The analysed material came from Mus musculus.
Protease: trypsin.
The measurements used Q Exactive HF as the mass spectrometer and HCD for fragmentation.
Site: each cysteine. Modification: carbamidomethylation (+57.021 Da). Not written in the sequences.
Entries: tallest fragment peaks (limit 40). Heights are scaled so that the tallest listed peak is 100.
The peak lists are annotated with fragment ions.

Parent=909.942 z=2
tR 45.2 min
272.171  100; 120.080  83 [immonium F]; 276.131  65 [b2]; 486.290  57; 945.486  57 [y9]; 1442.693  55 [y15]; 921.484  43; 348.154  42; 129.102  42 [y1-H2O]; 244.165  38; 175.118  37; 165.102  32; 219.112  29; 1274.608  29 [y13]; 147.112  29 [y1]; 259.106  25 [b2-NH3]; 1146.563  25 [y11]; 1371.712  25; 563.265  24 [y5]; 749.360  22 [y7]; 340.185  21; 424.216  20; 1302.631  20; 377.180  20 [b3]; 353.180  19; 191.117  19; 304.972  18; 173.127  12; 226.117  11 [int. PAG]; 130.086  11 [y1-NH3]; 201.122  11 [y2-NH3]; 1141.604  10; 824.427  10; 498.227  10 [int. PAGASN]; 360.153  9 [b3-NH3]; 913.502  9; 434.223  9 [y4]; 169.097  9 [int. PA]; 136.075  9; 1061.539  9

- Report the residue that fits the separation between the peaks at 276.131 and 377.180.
  Measured gap 101.049 versus residue mass 101.048: a match to threonine (T).

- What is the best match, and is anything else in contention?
  #1 FQTPAGASNPVSVEESAK [99%]

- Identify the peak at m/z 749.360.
  What appears at m/z 749.360 is y7, namely the last 7 residues (SVEESAK), charge 1+.

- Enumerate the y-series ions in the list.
  y1, y4, y5, y7, y9, y11, y13 and y15.